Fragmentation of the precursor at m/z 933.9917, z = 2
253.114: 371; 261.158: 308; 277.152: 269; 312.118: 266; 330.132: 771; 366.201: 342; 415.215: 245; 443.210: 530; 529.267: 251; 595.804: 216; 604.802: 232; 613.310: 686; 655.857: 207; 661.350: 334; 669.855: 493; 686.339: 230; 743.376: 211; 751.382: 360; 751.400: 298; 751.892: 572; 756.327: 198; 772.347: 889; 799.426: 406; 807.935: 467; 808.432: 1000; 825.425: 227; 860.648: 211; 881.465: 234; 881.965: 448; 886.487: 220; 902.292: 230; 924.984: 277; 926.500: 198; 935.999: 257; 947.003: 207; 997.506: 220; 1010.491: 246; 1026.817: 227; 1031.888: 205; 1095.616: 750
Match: EAEISNQPLSRLYLFS (90%)
Modifications: none
Formula: C84H131N21O27
Monoisotopic mass: 1865.9523 Da
Explained intensity: 64%
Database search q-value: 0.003
Protein's organism: Mus musculus
Fragment assignments:
y2 +FS 253.114
y3 +L 366.201
y4 +Y 529.267
y9 1095.616
b3 +EAE 330.132
b4 +I 443.210
b7 +SNQ 772.347
b11 2+ 613.310
b12 2+ +L 669.855
b13 2+ +Y 751.382
b14 2+ +L 807.935
b15 2+ +F 881.465
y14-NH3 2+ 825.425
b3-H2O 312.118
b11-NH3 2+ 604.802
b12-NH3 2+ 661.350
b14-NH3 2+ 799.426
a4 415.215
prec-H2O 2+ 924.984
LF internal 261.158
LY internal 277.152
b15 2+ isotope 881.965

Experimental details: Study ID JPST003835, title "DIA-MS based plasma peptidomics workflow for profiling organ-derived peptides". The origin of the sample is Mus musculus. The study builds a DIA-MS peptidomics workflow for mouse plasma, using organ-derived peptides to make empirical spectral libraries. Peptide extracts from plasma and eleven organs were acquired by DDA and DIA, used to build libraries, and then applied to plasma DIA data. Sample conditions: material: pancreas; extract: endogenous peptide extract. No protease was used to prepare these peptides. Data acquired on timsTOF HT.